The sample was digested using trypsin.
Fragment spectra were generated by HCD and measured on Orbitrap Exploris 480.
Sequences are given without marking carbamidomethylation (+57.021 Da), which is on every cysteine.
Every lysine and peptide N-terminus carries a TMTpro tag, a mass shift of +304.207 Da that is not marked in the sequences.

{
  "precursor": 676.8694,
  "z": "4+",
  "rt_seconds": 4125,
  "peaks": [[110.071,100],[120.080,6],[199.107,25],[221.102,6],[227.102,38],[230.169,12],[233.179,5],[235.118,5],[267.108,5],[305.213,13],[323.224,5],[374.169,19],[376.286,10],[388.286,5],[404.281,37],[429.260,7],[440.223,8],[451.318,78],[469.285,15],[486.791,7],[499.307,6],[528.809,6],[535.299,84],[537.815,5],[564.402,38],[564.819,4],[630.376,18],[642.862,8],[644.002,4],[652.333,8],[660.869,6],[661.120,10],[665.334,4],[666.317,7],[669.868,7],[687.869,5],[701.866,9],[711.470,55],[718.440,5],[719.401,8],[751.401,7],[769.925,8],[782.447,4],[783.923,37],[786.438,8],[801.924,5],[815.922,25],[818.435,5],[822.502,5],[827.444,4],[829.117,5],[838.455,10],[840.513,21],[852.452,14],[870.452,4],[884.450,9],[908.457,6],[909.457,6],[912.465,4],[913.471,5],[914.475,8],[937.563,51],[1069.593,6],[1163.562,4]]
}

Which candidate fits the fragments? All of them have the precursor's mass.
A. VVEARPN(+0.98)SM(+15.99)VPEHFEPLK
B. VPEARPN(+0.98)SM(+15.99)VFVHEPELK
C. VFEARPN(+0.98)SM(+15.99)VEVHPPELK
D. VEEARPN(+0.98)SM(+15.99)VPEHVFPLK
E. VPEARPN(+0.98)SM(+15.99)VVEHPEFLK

Answer E: VPEARPN(+0.98)SM(+15.99)VVEHPEFLK. For the b and y ions, the match counts are 9 for A, 11 for B, 4 for C, 4 for D and 19 for E.

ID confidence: high
Assignments: {"H immonium": 110.07, "F immonium": 120.08, "internal PE-CO": 199.11, "internal PE": 227.10, "internal HP": 235.12, "internal EH": 267.11, "whole tag": 305.21, "internal PEF": 374.17, "a1": 376.29, "b1": 404.28, "b5^2": 429.26, "internal ARPN(+0.98)": 440.22, "y1": 451.32, "y5^2": 469.29, "y6-H2O^2": 528.81, "b7^2": 535.30, "y6^2": 537.82, "y2": 564.40, "b3": 630.38, "y8-H2O^2": 642.86, "b9^2": 652.33, "prec-CH4SO^4": 660.87, "prec-CH4SO^4 iso1": 661.12, "b15^3": 665.33, "internal PEARPN(+0.98)": 666.32, "b10^2": 701.87, "y3": 711.47, "b11^2": 751.40, "y11-CH4SO^2": 786.44, "b12^2": 815.92, "y11^2": 818.44, "y4-H2O": 822.50, "y4": 840.51, "b13^2": 884.45, "y5": 937.56, "b7": 1069.59}